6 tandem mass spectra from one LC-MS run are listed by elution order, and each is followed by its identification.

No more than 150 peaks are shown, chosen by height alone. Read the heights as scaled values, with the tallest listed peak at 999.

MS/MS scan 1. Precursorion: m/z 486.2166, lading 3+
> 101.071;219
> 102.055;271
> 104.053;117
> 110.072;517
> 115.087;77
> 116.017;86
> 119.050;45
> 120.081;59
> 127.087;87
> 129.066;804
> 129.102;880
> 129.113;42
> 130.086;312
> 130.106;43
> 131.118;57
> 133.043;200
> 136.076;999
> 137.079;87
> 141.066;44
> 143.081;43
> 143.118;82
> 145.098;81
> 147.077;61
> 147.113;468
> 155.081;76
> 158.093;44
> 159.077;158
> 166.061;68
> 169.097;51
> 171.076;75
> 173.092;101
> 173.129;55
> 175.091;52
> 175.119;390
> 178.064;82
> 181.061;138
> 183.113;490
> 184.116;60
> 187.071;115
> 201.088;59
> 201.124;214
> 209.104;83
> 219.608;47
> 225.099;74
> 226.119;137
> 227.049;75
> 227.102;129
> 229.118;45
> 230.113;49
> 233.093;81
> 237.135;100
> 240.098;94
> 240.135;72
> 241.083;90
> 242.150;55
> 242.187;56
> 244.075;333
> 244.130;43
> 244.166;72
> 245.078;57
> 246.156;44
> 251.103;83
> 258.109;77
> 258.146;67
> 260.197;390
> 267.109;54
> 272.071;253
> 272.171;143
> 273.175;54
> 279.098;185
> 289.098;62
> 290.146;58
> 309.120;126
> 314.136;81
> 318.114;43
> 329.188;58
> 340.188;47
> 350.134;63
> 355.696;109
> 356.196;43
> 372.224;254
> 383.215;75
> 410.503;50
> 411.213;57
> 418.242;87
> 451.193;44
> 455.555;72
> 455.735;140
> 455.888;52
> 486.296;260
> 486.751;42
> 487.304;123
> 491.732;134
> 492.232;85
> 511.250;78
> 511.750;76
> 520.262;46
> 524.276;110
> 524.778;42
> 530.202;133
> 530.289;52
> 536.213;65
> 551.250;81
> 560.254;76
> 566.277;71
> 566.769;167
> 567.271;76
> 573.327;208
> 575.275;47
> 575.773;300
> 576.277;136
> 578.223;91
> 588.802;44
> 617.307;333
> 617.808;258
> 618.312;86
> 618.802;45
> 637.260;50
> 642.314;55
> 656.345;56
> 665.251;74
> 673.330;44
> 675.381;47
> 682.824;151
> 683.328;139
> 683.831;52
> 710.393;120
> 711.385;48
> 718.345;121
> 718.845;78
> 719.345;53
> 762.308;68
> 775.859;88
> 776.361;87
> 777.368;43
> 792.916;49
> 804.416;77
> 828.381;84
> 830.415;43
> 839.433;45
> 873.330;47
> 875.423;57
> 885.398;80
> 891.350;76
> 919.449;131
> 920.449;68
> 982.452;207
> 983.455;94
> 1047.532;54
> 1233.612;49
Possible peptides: {"EC[+57.0215]QEAEHSPELK": "fairly high"}
Peak assignments: 101.07 is Imm-Q | 102.06 is a1+ | 110.07 is Imm-H | 129.10 is y1-H2O+ | 130.09 is y1-NH3+ | 130.11 is y1-H2O+ 13C | 133.04 is Imm-C(cam) | 147.11 is y1+ | 242.19 is y2-H2O+ | 260.20 is y2+ | 272.07 is b2-H2O+ | 314.14 is int SPE | 340.19 is int PEL | 355.70 is y6++ | 356.20 is y6++ 13C | 411.21 is y7-H2O++ | 451.19 is int EHSP | 455.74 is y8++ | 511.25 is y9-H2O++ | 511.75 is y9-H2O++ 13C | 520.26 is y9++ | 573.33 is y5+ | 575.28 is y10-H2O++ | 575.77 is y10-NH3++ | 576.28 is y10-NH3++ 13C | 710.39 is y6+ | 839.43 is y7+

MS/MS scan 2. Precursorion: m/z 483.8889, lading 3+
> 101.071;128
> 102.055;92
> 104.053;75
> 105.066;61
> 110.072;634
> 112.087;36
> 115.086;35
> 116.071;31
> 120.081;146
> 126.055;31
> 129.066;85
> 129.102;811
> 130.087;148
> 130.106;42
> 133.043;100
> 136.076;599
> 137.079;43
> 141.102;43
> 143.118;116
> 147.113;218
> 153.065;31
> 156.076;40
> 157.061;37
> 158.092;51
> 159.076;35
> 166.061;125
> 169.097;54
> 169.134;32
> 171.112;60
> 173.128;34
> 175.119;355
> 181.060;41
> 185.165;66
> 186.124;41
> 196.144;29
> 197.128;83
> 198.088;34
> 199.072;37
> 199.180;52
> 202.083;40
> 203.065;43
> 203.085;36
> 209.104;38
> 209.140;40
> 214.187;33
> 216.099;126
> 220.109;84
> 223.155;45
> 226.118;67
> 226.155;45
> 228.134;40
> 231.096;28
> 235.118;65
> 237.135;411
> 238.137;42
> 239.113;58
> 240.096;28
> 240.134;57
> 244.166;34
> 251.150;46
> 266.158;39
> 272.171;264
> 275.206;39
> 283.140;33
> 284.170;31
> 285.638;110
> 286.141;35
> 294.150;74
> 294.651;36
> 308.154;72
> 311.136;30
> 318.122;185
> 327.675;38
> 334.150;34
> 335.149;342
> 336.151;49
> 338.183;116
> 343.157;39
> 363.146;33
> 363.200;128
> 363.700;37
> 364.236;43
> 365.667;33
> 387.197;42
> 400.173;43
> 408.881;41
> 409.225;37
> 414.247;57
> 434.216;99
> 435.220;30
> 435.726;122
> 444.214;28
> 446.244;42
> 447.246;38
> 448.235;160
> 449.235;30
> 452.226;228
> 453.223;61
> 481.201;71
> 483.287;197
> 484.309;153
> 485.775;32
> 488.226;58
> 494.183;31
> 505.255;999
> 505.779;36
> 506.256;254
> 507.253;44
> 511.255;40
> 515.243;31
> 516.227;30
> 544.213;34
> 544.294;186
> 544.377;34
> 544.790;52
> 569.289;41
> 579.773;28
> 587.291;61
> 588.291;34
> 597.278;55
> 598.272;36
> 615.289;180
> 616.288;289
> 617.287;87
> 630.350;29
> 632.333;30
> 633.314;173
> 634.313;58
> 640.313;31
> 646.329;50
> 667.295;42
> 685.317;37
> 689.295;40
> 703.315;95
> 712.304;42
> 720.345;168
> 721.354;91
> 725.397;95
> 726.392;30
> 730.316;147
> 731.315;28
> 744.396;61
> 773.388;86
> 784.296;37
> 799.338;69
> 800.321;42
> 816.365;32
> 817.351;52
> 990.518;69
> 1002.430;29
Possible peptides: {"VHTNYDSQGIC[+57.0215]R": "high"}
Peak assignments: 101.07 is Imm-Q | 110.07 is Imm-H | 112.09 is Imm-R-NH3 | 133.04 is Imm-C(cam) | 136.08 is Imm-Y | 137.08 is Imm-Y 13C | 143.12 is int GI-CO | 158.09 is y1-NH3+ | 171.11 is int GI | 175.12 is y1+ | 198.09 is int TN-H2O | 203.07 is int DS | 209.14 is a2+ | 216.10 is int TN | 237.14 is b2+ | 238.14 is b2+ 13C | 239.11 is int HT | 318.12 is y2-NH3+ | 335.15 is y2+ | 336.15 is y2+ 13C | 338.18 is b3+ | 400.17 is b7-H2O++ | 434.22 is b4-H2O+ | 435.22 is b4-H2O+ 13C | 448.24 is y3+ | 449.24 is y3+ 13C | 452.23 is b4+ | 488.23 is y4-NH3+ | 505.26 is y4+ | 506.26 is y4+ 13C | 587.29 is a5+ | 588.29 is a5+ 13C | 597.28 is b5-H2O+ | 615.29 is b5+ | 616.29 is y5-NH3+ | 617.29 is y5-NH3+ 13C | 633.31 is y5+ | 634.31 is y5+ 13C | 703.32 is y6-NH3+ | 712.30 is b6-H2O+ | 720.35 is y6+ | 721.35 is y6+ 13C | 730.32 is b6+ | 731.32 is b6+ 13C | 799.34 is b7-H2O+ | 800.32 is b7-NH3+ | 817.35 is b7+ | 1002.43 is b9+

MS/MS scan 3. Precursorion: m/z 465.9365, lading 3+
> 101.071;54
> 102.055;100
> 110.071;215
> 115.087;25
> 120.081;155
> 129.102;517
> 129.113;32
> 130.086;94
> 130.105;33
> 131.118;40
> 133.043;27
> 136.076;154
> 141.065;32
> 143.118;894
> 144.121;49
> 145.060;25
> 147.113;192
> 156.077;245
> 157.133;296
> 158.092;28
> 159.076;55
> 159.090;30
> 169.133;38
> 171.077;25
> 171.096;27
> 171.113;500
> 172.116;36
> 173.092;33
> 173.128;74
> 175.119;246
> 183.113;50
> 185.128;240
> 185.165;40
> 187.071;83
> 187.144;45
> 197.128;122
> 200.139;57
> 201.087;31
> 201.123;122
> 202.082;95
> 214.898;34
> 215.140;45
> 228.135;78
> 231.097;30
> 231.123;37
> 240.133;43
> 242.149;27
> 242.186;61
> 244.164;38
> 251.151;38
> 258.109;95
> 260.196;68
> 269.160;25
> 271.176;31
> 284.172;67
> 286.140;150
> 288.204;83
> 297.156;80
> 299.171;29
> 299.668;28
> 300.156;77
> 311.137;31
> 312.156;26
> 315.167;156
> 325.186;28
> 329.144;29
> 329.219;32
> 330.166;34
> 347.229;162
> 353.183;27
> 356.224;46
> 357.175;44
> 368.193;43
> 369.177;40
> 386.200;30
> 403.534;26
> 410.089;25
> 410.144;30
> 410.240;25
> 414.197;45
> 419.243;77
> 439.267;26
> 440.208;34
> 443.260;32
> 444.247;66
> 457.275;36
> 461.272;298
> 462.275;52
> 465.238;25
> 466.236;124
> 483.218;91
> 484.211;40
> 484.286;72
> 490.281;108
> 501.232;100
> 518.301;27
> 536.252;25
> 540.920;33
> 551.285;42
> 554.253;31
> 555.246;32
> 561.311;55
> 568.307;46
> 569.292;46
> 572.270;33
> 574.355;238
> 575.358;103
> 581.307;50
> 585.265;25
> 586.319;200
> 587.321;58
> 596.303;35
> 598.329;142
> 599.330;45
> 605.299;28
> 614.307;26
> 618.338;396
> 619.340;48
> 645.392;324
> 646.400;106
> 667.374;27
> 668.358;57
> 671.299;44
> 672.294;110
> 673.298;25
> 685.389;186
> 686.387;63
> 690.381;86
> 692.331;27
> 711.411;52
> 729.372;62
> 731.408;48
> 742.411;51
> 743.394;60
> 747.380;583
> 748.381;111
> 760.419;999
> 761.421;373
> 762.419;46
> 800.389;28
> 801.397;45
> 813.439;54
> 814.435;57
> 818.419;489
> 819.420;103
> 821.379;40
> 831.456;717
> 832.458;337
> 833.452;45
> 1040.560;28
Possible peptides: {"KQVTEVLNSLKH": "fairly high"}
Peak assignments: 101.07 is Imm-Q | 102.06 is Imm-E | 110.07 is Imm-H | 120.08 is b2-H2O++ | 156.08 is y1+ | 240.13 is b2-NH3+ | 284.17 is y2+ | 299.67 is y5++ | 356.22 is b3+ | 439.27 is b4-H2O+ | 457.28 is b4+ | 484.29 is y4+ | 561.31 is y10-H2O++ | 568.31 is b5-H2O+ | 569.29 is b5-NH3+ | 581.31 is y5-NH3+ | 586.32 is b5+ | 587.32 is b5+ 13C | 598.33 is y5+ | 599.33 is y5+ 13C | 667.37 is b6-H2O+ | 668.36 is b6-NH3+ | 685.39 is b6+ | 686.39 is b6+ 13C | 711.41 is y6+ | 1040.56 is y9+

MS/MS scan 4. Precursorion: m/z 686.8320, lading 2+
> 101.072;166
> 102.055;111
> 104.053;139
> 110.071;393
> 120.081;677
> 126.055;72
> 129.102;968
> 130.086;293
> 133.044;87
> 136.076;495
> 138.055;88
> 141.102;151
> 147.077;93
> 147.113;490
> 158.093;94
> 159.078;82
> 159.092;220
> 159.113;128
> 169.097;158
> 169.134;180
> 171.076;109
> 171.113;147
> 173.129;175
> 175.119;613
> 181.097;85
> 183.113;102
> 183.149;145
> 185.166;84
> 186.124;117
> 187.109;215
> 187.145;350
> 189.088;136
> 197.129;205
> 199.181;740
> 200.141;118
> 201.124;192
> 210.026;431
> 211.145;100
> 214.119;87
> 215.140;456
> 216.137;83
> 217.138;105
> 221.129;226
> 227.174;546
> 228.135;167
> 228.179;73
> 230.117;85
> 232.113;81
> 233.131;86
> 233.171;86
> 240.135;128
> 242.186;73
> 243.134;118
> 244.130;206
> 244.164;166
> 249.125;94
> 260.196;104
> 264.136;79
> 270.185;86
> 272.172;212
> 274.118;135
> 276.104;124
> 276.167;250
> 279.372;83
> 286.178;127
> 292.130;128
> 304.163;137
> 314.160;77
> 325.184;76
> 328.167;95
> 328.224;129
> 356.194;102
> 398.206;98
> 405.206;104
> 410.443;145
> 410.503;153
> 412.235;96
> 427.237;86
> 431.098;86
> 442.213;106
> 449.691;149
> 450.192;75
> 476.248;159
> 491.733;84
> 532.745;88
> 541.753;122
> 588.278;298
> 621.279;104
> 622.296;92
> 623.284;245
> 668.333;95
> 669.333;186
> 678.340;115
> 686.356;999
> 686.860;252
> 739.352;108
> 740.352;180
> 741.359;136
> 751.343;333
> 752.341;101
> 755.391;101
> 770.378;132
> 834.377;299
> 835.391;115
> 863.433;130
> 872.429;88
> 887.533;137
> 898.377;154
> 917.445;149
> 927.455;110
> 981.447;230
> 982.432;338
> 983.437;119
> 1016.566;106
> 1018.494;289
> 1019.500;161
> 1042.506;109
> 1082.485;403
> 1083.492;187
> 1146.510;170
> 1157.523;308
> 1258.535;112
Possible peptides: {"LLTFM[+15.9949]QM[+15.9949]AETR": "high"}
Peak assignments: 101.07 is Imm-Q | 102.06 is Imm-E | 104.05 is Imm-M | 120.08 is Imm-F | 158.09 is y1-NH3+ | 175.12 is y1+ | 199.18 is a2+ | 227.17 is b2+ | 228.18 is b2+ 13C | 276.17 is y2+ | 328.22 is b3+ | 405.21 is y3+ | 449.69 is y7++ | 450.19 is y7++ 13C | 476.25 is y4+ | 621.28 is y10-H2O++ | 623.28 is y5+ | 751.34 is y6+ | 752.34 is y6+ 13C | 834.38 is y7-CH4SO+ | 898.38 is y7+ | 981.45 is y8-CH4SO+

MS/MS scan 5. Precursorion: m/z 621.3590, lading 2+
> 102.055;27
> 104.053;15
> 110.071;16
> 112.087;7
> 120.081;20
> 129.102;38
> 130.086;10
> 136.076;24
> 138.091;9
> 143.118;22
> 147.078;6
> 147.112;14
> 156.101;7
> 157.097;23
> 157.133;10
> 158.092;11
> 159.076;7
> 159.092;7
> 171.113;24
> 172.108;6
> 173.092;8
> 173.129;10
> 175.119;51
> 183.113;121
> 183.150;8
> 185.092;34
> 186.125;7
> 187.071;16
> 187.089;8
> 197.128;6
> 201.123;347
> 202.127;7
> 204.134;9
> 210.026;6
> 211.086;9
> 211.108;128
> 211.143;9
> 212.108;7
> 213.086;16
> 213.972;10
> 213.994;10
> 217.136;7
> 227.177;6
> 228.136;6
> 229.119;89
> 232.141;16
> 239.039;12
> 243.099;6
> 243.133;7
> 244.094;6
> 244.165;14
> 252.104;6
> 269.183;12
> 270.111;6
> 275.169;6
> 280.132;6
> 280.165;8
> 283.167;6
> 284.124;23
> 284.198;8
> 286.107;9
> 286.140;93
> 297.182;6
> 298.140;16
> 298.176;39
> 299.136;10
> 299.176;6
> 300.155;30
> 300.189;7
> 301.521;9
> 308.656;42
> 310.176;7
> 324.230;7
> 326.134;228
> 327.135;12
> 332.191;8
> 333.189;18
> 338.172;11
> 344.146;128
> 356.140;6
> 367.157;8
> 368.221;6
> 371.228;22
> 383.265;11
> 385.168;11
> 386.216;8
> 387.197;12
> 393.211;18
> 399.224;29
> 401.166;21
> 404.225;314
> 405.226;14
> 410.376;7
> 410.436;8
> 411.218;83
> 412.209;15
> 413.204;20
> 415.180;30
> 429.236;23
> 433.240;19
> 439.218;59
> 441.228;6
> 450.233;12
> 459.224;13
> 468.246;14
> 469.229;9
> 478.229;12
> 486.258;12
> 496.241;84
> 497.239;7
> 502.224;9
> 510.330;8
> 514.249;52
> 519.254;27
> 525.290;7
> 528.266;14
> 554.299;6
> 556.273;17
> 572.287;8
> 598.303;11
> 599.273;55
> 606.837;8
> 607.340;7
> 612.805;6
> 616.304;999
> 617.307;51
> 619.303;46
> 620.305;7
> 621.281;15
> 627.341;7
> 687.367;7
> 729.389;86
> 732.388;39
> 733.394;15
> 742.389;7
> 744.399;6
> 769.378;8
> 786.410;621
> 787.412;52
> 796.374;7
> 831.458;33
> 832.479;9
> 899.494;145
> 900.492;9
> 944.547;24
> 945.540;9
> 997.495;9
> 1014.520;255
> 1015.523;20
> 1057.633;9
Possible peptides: {"SPILVLGETGAGK": "fairly high"}
Peak assignments: 102.06 is Imm-E | 129.10 is y1-H2O+ | 130.09 is y1-NH3+ | 147.11 is y1+ | 157.10 is a2+ | 185.09 is b2+ | 186.13 is y2-H2O+ | 204.13 is y2+ | 275.17 is y3+ | 280.17 is b3-H2O+ | 298.18 is b3+ | 332.19 is y4+ | 433.24 is y5+ | 510.33 is b5+ | 619.30 is y7+ | 620.31 is y7+ 13C | 732.39 is y8+ | 733.39 is y8+ 13C | 831.46 is y9+ | 944.55 is y10+ | 1057.63 is y11+

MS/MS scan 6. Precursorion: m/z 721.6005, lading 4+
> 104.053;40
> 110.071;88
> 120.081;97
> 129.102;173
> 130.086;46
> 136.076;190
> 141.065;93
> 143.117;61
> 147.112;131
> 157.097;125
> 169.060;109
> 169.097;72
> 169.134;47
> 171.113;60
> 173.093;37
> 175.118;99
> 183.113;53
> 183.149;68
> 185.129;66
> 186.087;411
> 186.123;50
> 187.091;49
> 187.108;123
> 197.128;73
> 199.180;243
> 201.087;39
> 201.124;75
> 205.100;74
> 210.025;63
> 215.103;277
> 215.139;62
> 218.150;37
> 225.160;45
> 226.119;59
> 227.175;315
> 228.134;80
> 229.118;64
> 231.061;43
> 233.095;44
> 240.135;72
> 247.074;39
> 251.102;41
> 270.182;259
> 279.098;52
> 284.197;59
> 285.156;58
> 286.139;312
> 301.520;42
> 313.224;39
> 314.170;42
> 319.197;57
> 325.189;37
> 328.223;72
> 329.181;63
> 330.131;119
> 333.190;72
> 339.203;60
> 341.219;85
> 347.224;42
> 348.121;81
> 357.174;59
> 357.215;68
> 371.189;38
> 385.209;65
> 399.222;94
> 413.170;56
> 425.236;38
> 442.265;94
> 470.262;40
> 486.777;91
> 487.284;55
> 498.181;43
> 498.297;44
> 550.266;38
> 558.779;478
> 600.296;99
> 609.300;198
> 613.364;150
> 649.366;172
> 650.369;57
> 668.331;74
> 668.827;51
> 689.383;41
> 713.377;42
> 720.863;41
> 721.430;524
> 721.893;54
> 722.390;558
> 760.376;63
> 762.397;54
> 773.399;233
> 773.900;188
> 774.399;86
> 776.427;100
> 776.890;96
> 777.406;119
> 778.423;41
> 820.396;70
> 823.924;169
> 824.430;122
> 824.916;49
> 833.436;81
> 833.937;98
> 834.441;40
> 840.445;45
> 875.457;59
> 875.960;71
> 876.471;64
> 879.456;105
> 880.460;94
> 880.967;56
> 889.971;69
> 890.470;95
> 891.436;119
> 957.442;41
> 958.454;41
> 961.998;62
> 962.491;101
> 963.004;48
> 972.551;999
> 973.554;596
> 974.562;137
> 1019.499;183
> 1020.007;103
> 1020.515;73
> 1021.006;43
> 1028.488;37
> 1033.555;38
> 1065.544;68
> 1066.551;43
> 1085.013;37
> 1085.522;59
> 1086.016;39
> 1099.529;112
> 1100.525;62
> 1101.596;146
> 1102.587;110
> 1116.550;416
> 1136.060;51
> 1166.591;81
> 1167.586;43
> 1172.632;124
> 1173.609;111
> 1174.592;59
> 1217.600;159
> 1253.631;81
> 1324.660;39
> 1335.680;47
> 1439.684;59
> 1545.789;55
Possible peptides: {"ANVDDVTMDYLTPLHVAAHC[+57.0215]GNVATAK": "fairly high"}
Peak assignments: 104.05 is Imm-M | 110.07 is Imm-H | 129.10 is y1-H2O+ | 130.09 is y1-NH3+ | 136.08 is Imm-Y | 147.11 is y1+ | 169.06 is b2-NH3+ | 186.09 is b2+ | 187.09 is b2+ 13C | 187.11 is y4-NH3++ | 201.12 is y2-NH3+ | 218.15 is y2+ | 285.16 is b3+ | 319.20 is y3+ | 330.13 is int VDD | 348.12 is int TMD | 498.18 is b5-NH3+ | 550.27 is y11++ | 668.33 is y13++ | 668.83 is y13++ 13C | 773.40 is y15++ | 773.90 is y15++ 13C | 774.40 is y15++ 13C2 | 820.40 is y8+ | 823.92 is y16++ | 824.43 is y16++ 13C | 962.00 is y18++ | 1028.49 is y10+ | 1099.53 is y11+ | 1100.53 is y11+ 13C | 1545.79 is y15+
Likely interfering peptide: GVLAEPVYPEIVR [z=2] - 157.10 is b2+ | 175.12 is y1+ | 270.18 is b3+ | 341.22 is b4+ | 470.26 is b5+ | 613.36 is y5+ | 776.43 is y6+ | 972.55 is y8+ | 1101.60 is y9+ | 1172.63 is y10+

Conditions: Source organism: Dreissena rostriformis bugensis. Conditions of this sample: material: digestive gland. For digestion, trypsin was used. The data come from Q Exactive HF-X.